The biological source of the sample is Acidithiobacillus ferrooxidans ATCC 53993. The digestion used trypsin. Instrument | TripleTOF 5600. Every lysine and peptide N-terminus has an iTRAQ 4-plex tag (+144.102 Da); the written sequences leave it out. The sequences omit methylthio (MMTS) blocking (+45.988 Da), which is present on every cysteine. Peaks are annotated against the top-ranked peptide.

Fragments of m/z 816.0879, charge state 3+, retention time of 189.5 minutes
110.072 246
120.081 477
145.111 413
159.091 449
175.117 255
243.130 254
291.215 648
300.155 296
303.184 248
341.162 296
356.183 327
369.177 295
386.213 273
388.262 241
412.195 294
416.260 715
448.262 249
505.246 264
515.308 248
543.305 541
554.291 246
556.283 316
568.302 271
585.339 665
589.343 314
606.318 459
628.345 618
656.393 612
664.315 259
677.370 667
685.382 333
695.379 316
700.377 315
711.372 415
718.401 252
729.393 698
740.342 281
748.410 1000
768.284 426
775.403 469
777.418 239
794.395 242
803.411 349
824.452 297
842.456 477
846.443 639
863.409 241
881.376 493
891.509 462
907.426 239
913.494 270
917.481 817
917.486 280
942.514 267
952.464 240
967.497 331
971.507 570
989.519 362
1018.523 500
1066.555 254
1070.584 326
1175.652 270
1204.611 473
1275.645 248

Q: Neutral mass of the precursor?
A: 2445.242 Da, obtained as 3 × (m/z − 1.00728).

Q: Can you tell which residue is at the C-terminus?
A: That is arginine (R).

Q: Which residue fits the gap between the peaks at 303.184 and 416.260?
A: The gap comes to 113.076. The residue that fits is leucine or isoleucine (L/I), residue mass 113.084.

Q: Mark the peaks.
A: intact tag (145.111); W immonium (159.091); y1 (175.117); internal GEI (300.155); b2 (303.184); a3 (388.262); b3 (416.260); y5 (589.343); b5 (628.345); y6-H2O (700.377); b6-H2O (711.372); y6 (718.401); b6 (729.393); y7 (775.403); y15-NH3++ (794.395); b7-H2O (824.452); y8 (846.443); y9 (917.486); y18++ (967.497); b8 (971.507); y10 (1018.523); b9 (1070.584); y11 (1204.611); y12 (1275.645)

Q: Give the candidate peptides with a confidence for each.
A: ASLPDTLEVTAWTAAGEIMGLR
Match probability: 99%

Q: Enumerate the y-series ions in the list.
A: y1, y5, y6, y7, y8, y9, y10, y11, y12 and y18.

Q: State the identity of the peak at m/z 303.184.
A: m/z 303.184 is assigned as b2, that is, the first 2 residues (AS), charge 1+.